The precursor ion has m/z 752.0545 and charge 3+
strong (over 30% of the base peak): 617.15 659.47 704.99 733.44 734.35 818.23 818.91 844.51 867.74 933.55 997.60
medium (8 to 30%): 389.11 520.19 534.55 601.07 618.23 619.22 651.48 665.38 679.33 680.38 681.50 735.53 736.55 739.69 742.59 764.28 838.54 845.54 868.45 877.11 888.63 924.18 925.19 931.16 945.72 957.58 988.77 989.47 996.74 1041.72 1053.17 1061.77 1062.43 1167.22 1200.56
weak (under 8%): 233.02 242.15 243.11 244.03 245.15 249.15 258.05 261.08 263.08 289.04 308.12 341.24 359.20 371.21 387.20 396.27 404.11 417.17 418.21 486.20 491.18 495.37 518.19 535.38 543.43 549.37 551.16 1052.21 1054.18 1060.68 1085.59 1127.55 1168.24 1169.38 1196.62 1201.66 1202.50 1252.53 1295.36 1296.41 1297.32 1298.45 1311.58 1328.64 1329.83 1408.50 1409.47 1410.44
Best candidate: MEQMVFC[Carbamidomethyl]QDQIYSVVLK[Label:2H(4)]K[Label:2H(4)], high, 99%
Mods: carbamidomethylation on C7, a SILAC label on K17 and a SILAC label on K18
Elemental formula: C99H152[2H]8N24O29S3
Error: -1.4 ppm
Intensity explained: 44%
Bond coverage: 13 of 17
Protein match: Interferon-induced GTP-binding protein Mx2 (MX2, P20592)
Species: Homo sapiens
Annotated peaks: y3+ 396.27, y4+ 495.37, y6+ 681.50, y6++ 341.24, y7+ 844.51, y8+ 957.58, y9+ 1085.59, y9++ 543.43, y10+ 1200.56, y10++ 601.07, y11+ 1328.64, y13++ 818.23, y14++ 867.74, y15++ 933.55, y16++ 997.60, y17++ 1062.43, b2+ 261.08, b3+ 389.11, b4+ 520.19, b5+ 619.22, b10+ 1297.32, y9-H2O++ 534.55, b3-H2O+ 371.21, a2+ 233.02, y11++ or y16+++ 665.38, y7+ M+1 845.54, y10+ M+1 1201.66, b10+ M+1 1298.45, y11+ M+1 1329.83

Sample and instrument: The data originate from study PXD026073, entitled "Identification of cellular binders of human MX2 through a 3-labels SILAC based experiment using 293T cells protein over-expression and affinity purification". The sample is from Homo sapiens. The sample: strain: 293T; material: cell lysate; extract: streptavidin affinity purification. Digestion was done with trypsin. Instrument: LTQ Orbitrap Velos. Low-resolution MS/MS; allow 0.5 m/z on fragment masses.